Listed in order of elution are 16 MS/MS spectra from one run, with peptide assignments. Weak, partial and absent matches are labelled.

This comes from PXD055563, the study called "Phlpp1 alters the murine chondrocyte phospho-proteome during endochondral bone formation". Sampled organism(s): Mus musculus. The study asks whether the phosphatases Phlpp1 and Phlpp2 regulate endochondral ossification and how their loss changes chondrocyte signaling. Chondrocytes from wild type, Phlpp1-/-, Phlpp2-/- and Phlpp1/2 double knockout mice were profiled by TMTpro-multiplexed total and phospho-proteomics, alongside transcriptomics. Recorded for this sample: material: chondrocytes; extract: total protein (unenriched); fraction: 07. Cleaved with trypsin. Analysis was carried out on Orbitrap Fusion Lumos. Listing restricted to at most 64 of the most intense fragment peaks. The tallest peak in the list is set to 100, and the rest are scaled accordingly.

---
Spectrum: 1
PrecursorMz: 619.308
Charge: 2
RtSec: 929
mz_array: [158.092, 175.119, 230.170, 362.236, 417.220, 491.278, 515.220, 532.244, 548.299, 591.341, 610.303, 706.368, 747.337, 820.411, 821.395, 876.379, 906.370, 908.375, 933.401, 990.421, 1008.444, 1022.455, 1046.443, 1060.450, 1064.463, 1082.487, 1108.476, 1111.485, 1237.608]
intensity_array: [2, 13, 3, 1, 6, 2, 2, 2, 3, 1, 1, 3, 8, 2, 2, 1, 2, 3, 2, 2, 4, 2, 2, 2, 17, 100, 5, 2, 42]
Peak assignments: 175.119 y1 +R; 417.220 y3 +QN; 532.244 y4 +N(deam); 747.337 y7 +GAS; 876.379 y8 +E; 362.236 b1 +(tmtpro)-G; 491.278 b2 +E; 548.299 b3 +G; 706.368 b5 +AS; 821.395 b6 +N(deam); 158.092 y1-NH3; 515.220 y4-NH3; 610.303 parent-H2O++; 1237.608 parent
Candidate: (tmtpro)-GEGASN(deam)QNR (90%); else (tmtpro)-GEGASNQN(deam)R (10%)

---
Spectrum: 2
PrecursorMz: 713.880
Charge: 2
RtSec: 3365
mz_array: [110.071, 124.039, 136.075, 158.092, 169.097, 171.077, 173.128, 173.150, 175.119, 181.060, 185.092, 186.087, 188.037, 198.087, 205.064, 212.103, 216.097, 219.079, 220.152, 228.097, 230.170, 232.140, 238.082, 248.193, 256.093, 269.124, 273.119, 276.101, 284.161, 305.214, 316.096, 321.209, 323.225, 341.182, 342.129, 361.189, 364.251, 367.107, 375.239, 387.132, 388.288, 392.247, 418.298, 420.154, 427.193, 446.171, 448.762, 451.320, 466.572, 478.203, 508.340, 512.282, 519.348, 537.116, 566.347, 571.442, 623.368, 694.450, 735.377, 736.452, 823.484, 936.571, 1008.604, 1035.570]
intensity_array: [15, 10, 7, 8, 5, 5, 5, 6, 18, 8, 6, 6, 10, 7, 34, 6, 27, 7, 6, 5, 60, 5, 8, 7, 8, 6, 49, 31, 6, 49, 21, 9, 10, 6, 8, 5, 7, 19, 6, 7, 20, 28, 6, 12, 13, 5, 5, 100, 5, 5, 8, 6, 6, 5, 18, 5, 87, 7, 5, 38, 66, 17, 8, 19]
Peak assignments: 451.320 y1 +K(tmtpro); 566.347 y2 +D; 623.368 y3 +G; 736.452 y4 +L; 823.484 y5 +S; 936.571 y6 +L; 216.097 b2 +SQ; 273.119 b3 +G; 420.154 b4 +M(ox); 198.087 b2-H2O; 256.093 b3-NH3; 427.193 b5-CH4SO; 158.092 internal QG-CO; 186.087 internal QG; 205.064 internal GM(ox); 219.079 internal M(ox)A; 276.101 internal GM(ox)A; 305.214 whole tag
Candidate: SQGM(ox)ALSLGDK(tmtpro) (99%)

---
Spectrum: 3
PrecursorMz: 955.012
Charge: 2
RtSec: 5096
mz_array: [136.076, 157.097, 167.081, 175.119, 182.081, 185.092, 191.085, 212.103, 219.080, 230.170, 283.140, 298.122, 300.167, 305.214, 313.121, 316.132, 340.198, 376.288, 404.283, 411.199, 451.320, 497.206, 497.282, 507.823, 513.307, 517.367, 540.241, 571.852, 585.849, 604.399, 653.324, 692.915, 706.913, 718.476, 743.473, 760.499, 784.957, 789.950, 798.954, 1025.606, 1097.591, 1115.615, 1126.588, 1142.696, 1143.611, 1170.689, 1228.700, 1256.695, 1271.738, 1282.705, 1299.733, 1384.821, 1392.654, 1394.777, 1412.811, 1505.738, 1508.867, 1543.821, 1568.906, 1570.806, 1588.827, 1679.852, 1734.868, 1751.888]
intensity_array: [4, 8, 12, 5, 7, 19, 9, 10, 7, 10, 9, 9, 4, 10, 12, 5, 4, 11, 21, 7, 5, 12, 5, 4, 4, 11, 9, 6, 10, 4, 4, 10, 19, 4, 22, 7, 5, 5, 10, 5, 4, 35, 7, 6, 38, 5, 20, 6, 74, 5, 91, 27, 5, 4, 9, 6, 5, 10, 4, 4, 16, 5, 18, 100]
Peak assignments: 182.081 y1 +Y; 313.121 y2 +M; 497.206 y4 +PS; 1392.654 y12; 1505.738 y13 +L; 404.283 b1 +(tmtpro)-V; 517.367 b2 +L; 604.399 b3 +S; 760.499 b4 +R; 1170.689 b8; 585.849 b8++; 1299.733 b9 +E; 1412.811 b10 +L; 706.913 b10++; 798.954 b12++ +PS; 743.473 b4-NH3; 1025.606 b7-NH3; 513.307 b7-NH3++; 1282.705 b9-NH3; 789.950 b12-H2O++; 376.288 a1; 1142.696 a8; 1271.738 a9; 1384.821 a10; 283.140 internal PNA; 298.122 internal PSM-H2O; 316.132 internal PSM; 411.199 internal PNAQ; 540.241 internal PNAQE; 653.324 internal PNAQEL; 136.076 imm Y; 305.214 whole tag
Candidate: (tmtpro)-VLSRPNAQELPSMY (99%)

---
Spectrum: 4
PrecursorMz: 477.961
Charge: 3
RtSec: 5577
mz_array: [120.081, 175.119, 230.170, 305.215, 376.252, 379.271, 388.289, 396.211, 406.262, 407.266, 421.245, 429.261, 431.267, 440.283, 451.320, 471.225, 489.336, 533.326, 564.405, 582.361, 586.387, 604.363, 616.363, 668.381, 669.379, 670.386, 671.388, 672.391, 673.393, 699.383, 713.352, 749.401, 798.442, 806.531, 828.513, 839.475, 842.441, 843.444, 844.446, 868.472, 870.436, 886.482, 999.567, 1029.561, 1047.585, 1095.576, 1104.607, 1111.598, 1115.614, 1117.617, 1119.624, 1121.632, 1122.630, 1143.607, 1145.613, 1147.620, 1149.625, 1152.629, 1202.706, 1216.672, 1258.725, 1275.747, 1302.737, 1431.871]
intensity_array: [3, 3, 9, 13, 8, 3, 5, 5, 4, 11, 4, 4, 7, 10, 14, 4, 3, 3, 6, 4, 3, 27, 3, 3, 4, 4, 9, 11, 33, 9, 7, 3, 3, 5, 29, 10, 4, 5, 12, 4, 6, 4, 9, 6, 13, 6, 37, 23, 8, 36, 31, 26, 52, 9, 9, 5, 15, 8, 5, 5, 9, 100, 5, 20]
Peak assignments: 451.320 y1 +K(tmtpro); 564.405 y2 +L; 828.513 y4 +LE(na); 376.252 b1 +(tmtpro)-A; 489.336 b2 +L; 604.363 b3 +D; 868.472 b5 +LE(na); 1431.871 parent; 305.215 whole tag
Candidate: (tmtpro)-ALDLELK(tmtpro) and a sodium ion in place of a proton (+21.982 Da), position not fixed by the fragments (40%); else something else (60%)

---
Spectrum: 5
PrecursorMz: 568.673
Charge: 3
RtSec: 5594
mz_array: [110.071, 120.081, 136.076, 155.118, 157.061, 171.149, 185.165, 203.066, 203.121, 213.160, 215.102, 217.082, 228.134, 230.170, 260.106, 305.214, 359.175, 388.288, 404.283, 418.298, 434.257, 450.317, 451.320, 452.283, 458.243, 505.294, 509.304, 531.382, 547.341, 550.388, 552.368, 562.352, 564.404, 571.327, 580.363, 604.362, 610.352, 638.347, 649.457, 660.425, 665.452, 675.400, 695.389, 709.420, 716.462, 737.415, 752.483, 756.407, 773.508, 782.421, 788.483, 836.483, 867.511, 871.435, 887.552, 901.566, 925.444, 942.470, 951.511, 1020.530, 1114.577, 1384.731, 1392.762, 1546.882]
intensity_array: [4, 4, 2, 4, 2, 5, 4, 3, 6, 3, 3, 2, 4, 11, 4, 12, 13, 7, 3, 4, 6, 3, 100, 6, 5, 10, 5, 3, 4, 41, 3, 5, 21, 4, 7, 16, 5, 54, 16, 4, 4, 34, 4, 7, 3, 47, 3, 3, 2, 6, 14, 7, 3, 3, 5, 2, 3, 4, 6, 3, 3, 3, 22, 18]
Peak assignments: 451.320 y1 +K(tmtpro); 550.388 y2 +V; 649.457 y3 +V; 359.175 b3 +VMQ; 458.243 b4 +V; 571.327 b5 +L; 756.407 b7 +NA; 871.435 b8 +D; 942.470 b9 +A; 925.444 b9-NH3; 203.121 a2; 305.214 whole tag
Candidate: VMQVLNADAIVVK(tmtpro) (99%)

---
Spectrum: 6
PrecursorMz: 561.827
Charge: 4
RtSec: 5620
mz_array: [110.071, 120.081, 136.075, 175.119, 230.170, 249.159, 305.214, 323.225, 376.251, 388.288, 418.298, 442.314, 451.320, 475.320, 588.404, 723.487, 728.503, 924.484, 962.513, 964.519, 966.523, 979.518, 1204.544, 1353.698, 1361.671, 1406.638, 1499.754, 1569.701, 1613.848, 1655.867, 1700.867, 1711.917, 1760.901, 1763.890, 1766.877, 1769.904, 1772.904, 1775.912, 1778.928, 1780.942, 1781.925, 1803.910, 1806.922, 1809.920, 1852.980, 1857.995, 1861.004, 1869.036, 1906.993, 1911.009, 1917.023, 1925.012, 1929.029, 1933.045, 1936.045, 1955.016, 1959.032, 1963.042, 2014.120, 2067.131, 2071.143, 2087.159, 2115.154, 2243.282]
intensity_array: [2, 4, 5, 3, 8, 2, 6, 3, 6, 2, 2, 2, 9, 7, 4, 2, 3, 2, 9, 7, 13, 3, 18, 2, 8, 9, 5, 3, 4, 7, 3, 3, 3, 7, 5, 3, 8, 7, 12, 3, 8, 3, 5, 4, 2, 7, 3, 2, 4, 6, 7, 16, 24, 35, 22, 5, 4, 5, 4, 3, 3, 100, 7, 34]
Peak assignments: 451.320 y1 +K(tmtpro); 442.314 y2++ +K(tmtpro); 1869.036 y10; 376.251 b1 +(tmtpro)-A; 475.320 b2 +V; 588.404 b3 +L; 1361.671 b9; 120.081 imm F; 305.214 whole tag
Candidate: (tmtpro)-AVLFC(cam)LSEDK(tmtpro)K(tmtpro) + a sodium ion in place of a proton (+21.982 Da) (site open) (40%); else something else (60%)

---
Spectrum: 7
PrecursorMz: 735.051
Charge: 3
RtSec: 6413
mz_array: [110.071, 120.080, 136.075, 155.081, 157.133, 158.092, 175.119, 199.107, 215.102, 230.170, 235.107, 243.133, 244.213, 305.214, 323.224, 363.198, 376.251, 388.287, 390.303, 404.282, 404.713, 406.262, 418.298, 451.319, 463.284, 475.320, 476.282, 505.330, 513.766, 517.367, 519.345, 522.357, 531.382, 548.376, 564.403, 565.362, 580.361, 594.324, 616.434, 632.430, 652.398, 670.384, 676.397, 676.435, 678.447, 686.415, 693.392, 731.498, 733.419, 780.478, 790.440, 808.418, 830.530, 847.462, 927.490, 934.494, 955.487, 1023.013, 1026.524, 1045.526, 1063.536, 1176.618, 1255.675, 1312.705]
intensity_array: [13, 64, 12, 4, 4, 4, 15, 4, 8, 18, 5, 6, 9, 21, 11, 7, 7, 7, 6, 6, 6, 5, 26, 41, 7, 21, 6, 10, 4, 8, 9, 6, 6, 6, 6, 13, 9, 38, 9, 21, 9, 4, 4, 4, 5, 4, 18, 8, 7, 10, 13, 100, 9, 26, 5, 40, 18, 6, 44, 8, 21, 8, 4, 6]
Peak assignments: 175.119 y1 +R; 363.198 y3 +ST; 476.282 y4 +L; 676.397 y6 +SI; 733.419 y7 +G; 790.440 y8 +G; 847.462 y9 +G; 934.494 y10 +S; 1063.536 y11 +E; 1176.618 y12 +L; 406.262 b1 +(tmtpro)-T; 463.284 b2 +G; 594.324 b3 +M; 693.392 b4 +V; 808.418 b5 +D; 955.487 b6 +F; 1026.524 b7 +A; 158.092 y1-NH3; 1045.526 y11-H2O; 927.490 a6; 215.102 internal VD; 243.133 internal LE; 120.080 imm F; 305.214 whole tag
Candidate: (tmtpro)-TGMVDFALESGGGSILSTR selected as M+1 (99%)

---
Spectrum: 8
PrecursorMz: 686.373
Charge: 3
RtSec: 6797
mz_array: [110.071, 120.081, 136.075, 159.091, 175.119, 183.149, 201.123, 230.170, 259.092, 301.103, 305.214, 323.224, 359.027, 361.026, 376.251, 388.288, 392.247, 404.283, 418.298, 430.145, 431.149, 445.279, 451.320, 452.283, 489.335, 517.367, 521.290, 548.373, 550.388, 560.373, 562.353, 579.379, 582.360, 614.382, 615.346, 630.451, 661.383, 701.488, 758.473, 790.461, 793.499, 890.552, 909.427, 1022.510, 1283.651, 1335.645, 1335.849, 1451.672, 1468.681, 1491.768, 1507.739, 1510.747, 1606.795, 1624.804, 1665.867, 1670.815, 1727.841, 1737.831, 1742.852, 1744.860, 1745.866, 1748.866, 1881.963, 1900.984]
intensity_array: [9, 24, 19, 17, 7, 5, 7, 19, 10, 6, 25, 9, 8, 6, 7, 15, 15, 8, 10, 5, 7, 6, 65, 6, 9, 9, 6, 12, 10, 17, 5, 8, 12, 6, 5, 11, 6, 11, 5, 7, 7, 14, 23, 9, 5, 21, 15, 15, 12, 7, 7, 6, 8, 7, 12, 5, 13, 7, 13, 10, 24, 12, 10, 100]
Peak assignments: 451.320 y1 +K(tmtpro); 579.379 y2 +Q; 392.247 b1 +(tmtpro)-S; 521.290 b2 +E; 909.427 b5 +WSD; 1022.510 b6 +L; 562.353 y2-NH3; 790.461 y4-NH3; 159.091 imm W; 305.214 whole tag
Candidate: (tmtpro)-SEWSDLLNDLQK(tmtpro) selected as M+1 (45%); else something else (55%)

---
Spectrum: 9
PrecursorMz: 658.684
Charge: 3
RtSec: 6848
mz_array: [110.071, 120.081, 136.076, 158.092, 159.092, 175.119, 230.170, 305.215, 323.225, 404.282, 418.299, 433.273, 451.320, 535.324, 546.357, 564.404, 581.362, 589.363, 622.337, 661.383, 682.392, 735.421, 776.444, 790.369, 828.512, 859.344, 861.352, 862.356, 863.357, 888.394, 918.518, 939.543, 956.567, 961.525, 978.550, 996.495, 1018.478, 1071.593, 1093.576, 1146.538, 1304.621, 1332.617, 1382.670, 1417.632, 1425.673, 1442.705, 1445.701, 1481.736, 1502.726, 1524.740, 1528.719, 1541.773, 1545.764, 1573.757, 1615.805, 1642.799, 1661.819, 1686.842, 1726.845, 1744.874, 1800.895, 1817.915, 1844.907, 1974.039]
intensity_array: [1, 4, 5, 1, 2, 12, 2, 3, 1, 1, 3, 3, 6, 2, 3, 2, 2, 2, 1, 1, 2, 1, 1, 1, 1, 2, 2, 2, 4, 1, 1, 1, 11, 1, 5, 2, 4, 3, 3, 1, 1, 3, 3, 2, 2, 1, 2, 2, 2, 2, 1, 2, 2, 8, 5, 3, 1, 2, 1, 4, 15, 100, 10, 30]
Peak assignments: 175.119 y1 +R; 828.512 y6; 956.567 y7 +Q; 1093.576 y8 +D(na); 1442.705 y11 +GYE; 1541.773 y12 +V; 433.273 b1 +(tmtpro)-Q; 589.363 b3 +VG; 1018.478 b6 +YED(na); 1146.538 b7 +Q; 1332.617 b8 +W; 1445.701 b9 +L; 1573.757 b10 +Q; 1686.842 b11 +L; 158.092 y1-NH3; 939.543 y7-NH3; 1425.673 y11-NH3; 1524.740 y12-NH3; 1304.621 a8; 1545.764 a10; 1974.039 parent; 136.076 imm Y; 159.092 imm W; 305.215 whole tag
Candidate: (tmtpro)-QVGYEDQWLQLLR, carrying a sodium ion in place of a proton (+21.982 Da) at an undetermined site (90%)

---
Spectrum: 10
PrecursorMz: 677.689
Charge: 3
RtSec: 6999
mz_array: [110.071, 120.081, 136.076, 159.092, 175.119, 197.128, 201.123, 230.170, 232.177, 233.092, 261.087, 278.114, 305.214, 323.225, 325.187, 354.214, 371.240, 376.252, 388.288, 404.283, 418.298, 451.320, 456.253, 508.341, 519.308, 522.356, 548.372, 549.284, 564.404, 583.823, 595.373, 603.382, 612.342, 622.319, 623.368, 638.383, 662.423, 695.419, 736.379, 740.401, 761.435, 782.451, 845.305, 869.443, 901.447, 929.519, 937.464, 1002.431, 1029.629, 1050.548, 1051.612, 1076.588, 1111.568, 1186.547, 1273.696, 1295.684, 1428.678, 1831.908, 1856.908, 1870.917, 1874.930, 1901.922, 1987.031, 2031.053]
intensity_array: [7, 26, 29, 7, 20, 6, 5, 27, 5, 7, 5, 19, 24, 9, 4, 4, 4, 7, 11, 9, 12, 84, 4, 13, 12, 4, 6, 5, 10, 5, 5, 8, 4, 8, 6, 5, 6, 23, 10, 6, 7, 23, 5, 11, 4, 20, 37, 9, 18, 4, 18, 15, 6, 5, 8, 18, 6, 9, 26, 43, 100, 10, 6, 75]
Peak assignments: 175.119 y1 +R; 603.382 y5; 1029.629 y9; 583.823 y10++ +D(na); 1295.684 y11 +E; 736.379 b5; 1002.431 b7 +ED(na); 1186.547 b9 +AL; 1428.678 b11 +IE; 2031.053 parent; 305.214 whole tag
Candidate: (tmtpro)-GTGTDEDALIEILTTR + a sodium ion in place of a proton (+21.982 Da) (site open) (40%); else something else (60%)

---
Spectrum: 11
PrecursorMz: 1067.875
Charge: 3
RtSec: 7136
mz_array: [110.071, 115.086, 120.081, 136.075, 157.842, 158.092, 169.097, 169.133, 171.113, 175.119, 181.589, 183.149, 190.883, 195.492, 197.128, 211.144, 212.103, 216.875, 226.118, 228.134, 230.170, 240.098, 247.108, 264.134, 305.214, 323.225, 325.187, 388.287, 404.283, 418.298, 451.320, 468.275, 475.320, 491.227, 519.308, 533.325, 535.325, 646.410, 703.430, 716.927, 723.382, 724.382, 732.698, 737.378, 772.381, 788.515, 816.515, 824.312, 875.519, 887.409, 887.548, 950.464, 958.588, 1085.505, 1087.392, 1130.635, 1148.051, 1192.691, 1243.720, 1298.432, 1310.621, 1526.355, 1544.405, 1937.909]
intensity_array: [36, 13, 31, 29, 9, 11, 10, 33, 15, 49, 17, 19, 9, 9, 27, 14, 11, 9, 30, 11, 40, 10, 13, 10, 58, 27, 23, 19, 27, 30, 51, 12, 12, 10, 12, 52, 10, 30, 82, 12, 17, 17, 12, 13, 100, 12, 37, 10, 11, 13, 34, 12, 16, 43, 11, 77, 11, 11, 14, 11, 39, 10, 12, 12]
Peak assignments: 175.119 y1 +R; 772.381 y6; 887.409 y7 +N(deam); 1085.505 y9 +PT; 1310.621 y11 +PQ; 418.298 b1 +(tmtpro)-L; 533.325 b2 +D; 646.410 b3 +I; 703.430 b4 +G; 816.515 b5 +L; 887.548 b6 +A; 958.588 b7 +A; 1130.635 b9 +GD; 1243.720 b10 +I; 158.092 y1-NH3; 788.515 a5; 169.133 internal PV-CO; 171.113 internal IG; 183.149 internal IP-CO; 197.128 internal PV; 211.144 internal IP; 226.118 internal PQ; 228.134 internal VQ; 325.187 internal PVQ; 120.081 imm F; 136.075 imm Y; 305.214 whole tag
Candidate: (tmtpro)-LDIGLAAGDIPVQYC(cam)PQPTN(deam)GMVYFR selected as M+1 (90%)

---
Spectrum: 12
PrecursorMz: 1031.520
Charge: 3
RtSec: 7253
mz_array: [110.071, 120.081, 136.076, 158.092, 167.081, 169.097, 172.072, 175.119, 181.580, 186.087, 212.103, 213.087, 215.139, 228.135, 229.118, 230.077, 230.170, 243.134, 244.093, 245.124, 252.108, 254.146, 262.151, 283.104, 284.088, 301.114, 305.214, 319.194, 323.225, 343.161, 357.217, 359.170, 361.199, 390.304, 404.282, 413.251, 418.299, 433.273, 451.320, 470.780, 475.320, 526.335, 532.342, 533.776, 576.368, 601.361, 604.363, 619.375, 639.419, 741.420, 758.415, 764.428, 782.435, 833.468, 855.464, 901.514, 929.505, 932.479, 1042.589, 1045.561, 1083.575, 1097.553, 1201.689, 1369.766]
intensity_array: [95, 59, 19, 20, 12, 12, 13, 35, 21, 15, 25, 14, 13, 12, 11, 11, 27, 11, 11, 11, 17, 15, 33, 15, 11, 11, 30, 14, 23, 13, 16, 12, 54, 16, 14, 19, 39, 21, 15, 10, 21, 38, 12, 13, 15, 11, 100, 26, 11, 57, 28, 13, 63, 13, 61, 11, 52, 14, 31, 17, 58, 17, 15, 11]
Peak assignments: 175.119 y1 +R; 361.199 y2 +W; 433.273 b1 +(tmtpro)-Q; 532.342 b2 +V; 619.375 b3 +S; 782.435 b4 +Y; 929.505 b5 +F; 1042.589 b6 +I; 158.092 y1-NH3; 601.361 b3-H2O; 764.428 b4-H2O; 901.514 a5; 230.077 internal GGD; 244.093 internal GDA; 301.114 internal GGDA; 343.161 internal VEN; 120.081 imm F; 136.076 imm Y; 305.214 whole tag
Candidate: (tmtpro)-QVSYFITGGDALGQFAVENVQSDWR selected as M+1 (90%)

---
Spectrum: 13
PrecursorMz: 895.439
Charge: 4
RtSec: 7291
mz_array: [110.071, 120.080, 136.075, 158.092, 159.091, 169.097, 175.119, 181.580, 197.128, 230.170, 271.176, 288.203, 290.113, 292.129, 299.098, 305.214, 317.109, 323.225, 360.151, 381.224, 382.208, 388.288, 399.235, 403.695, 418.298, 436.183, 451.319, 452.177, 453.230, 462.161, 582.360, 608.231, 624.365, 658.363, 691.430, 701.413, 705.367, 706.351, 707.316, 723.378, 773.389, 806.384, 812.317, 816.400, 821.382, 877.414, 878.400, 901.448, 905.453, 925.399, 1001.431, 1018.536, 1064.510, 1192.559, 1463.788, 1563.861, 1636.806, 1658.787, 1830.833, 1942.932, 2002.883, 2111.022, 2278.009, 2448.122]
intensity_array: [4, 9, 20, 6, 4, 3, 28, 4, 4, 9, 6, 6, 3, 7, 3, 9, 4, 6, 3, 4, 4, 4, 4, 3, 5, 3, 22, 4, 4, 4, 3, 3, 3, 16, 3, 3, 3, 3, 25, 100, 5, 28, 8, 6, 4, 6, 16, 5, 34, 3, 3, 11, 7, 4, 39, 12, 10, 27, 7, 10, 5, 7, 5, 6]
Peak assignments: 175.119 y1 +R; 288.203 y2 +L; 658.363 y6; 773.389 y7 +D; 901.448 y8 +Q; 1064.510 y9 +Y; 1192.559 y10 +Q; 1636.806 y14; 1830.833 y16 +GD(na); 2002.883 y18 +GD; 2278.009 y20 +FQ; 2448.122 y22 +GL; 707.316 b4; 806.384 b5 +V; 905.453 b6 +V; 1018.536 b7 +I; 1942.932 b16; 2111.022 b18 +PA; 158.092 y1-NH3; 271.176 y2-NH3; 878.400 y15-H2O++; 169.097 internal PA; 292.129 internal QY; 120.080 imm F; 136.075 imm Y; 305.214 whole tag
Candidate: (tmtpro)-DGDDVVIIGLFQGDGDPAYLQYQDAANNLR with a sodium ion in place of a proton (+21.982 Da) (unlocalised) (90%)

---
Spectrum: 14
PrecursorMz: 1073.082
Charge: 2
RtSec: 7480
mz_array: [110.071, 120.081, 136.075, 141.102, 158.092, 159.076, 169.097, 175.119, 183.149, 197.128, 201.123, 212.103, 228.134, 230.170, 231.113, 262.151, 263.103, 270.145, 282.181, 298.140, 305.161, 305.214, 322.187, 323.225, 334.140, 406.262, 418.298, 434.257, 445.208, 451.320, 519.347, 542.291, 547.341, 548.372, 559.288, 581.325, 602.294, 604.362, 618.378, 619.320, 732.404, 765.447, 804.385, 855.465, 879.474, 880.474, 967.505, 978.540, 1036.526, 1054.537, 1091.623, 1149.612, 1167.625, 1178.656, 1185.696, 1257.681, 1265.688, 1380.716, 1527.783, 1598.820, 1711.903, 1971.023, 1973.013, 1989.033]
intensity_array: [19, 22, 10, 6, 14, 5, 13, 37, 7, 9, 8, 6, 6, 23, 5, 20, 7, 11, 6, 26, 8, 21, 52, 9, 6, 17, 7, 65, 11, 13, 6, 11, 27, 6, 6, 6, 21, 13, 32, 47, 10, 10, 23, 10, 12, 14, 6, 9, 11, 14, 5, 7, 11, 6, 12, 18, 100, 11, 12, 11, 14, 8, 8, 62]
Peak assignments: 175.119 y1 +R; 322.187 y2 +F; 619.320 y5 +PAE; 732.404 y6 +I; 879.474 y7 +F; 978.540 y8 +V; 1091.623 y9 +L; 1178.656 y10 +S; 1265.688 y11 +S; 1380.716 y12 +D; 1527.783 y13 +F; 1598.820 y14 +A; 1711.903 y15 +I; 434.257 b1 +(tmtpro)-E; 547.341 b2 +I; 618.378 b3 +A; 765.447 b4 +F; 880.474 b5 +D; 967.505 b6 +S; 1054.537 b7 +S; 1167.625 b8 +L; 158.092 y1-NH3; 305.161 y2-NH3; 602.294 y5-NH3; 1036.526 b7-H2O; 1149.612 b8-H2O; 406.262 a1; 519.347 a2; 141.102 internal PA-CO; 169.097 internal PA; 201.123 internal SL; 263.103 internal FD; 282.181 internal IPA; 298.140 internal PAE; 334.140 internal AFD; 445.208 internal PAEF; 120.081 imm F; 305.214 whole tag
Candidate: (tmtpro)-EIAFDSSLVFIPAEFR (99%)

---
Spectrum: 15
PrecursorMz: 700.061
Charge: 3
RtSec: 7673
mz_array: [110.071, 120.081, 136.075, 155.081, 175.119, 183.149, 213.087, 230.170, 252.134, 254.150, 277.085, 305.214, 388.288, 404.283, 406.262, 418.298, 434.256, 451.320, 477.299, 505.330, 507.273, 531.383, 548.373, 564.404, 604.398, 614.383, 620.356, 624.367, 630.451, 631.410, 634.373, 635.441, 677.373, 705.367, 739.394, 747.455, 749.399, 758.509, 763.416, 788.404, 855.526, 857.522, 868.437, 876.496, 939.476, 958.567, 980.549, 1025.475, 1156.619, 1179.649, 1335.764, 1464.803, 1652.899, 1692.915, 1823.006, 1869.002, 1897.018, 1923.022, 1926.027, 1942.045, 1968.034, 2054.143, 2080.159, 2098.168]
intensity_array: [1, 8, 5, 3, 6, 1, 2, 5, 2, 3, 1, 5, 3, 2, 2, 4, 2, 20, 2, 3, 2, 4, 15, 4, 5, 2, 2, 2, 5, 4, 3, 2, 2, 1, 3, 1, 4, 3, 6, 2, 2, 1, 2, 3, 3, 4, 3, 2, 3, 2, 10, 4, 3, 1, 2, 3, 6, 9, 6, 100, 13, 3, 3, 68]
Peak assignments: 175.119 y1 +R; 857.522 y8; 958.567 y9 +T; 1335.764 y12 +LLE(na); 1464.803 y13 +E; 1692.915 y15 +VE; 406.262 b1 +(tmtpro)-T; 505.330 b2 +V; 634.373 b3 +E; 763.416 b4 +E; 876.496 b5 +L; 1652.899 b12; 1823.006 b14 +VA; 2098.168 parent; 305.214 whole tag
Candidate: (tmtpro)-TVEELLETGLIQVATR plus a sodium ion in place of a proton (+21.982 Da), site not determined (40%); else something else (60%)

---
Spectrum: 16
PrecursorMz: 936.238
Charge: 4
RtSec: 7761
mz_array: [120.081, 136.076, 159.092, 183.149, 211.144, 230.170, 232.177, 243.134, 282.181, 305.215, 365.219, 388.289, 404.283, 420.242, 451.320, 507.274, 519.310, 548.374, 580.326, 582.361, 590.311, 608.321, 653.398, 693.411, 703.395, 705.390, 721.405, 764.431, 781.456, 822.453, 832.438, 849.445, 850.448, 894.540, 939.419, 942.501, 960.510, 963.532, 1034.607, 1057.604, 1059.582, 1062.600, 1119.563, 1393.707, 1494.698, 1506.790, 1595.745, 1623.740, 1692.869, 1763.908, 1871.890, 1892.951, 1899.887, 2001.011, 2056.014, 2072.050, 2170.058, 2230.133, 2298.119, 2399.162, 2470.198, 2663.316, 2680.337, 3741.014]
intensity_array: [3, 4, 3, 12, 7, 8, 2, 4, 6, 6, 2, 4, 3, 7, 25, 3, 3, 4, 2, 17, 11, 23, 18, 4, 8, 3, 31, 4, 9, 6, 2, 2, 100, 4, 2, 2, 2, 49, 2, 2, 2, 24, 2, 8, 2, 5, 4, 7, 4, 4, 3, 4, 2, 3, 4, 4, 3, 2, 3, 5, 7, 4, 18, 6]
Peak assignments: 451.320 y1 +K(tmtpro); 582.361 y2 +M; 653.398 y3 +A; 781.456 y4 +Q; 894.540 y5 +L; 1057.604 y6 +Y; 1393.707 y9 +GQE(na); 1506.790 y10 +L; 1692.869 y11 +W; 1763.908 y12 +A; 1892.951 y13 +E; 2056.014 y14 +Y; 2170.058 y15 +N; 2298.119 y16 +Q; 2399.162 y17 +T; 2470.198 y18 +A; 2680.337 y20 +PI; 420.242 b1 +(tmtpro)-D; 507.274 b2 +S; 608.321 b3 +T; 721.405 b4 +L; 850.448 b5 +E; 963.532 b6 +L; 1062.600 b7 +V; 764.431 y4-NH3; 2663.316 y20-NH3; 590.311 b3-H2O; 703.395 b4-H2O; 832.438 b5-H2O; 580.326 a3; 693.411 a4; 822.453 a5; 1034.607 a7; 183.149 internal PI-CO; 211.144 internal PI; 243.134 internal LE; 282.181 internal PIA; 136.076 imm Y; 159.092 imm W; 305.215 whole tag
Candidate: (tmtpro)-DSTLELVPIATQNYEAWLGQEYLQAMK(tmtpro), carrying a sodium ion in place of a proton (+21.982 Da) at an undetermined site (90%)